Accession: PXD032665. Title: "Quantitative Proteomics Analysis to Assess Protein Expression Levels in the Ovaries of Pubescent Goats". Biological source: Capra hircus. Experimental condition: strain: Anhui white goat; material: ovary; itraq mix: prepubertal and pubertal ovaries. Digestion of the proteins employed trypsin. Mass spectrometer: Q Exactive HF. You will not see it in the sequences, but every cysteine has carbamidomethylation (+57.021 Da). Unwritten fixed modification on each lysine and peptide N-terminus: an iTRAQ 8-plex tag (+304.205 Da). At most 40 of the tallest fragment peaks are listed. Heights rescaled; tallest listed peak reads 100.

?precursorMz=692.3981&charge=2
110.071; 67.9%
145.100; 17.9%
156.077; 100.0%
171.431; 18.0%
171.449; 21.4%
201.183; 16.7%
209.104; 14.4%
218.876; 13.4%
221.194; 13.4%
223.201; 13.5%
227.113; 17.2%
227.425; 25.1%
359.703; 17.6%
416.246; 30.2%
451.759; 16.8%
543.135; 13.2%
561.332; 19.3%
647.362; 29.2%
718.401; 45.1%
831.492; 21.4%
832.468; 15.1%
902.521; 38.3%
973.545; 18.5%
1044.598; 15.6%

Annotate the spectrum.
110.071: imm(H)
156.077: y_1
209.104: y_2-18
227.113: y_2
647.362: b_4
718.401: b_5
831.492: b_6
902.521: b_7
973.545: b_8
1044.598: b_9

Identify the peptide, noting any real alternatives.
{"GAVDALAAALAH": "99%"}

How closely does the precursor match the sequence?
From the calculated m/z, 692.3985, an error of -0.6 ppm follows.

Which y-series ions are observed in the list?
y1 and y2.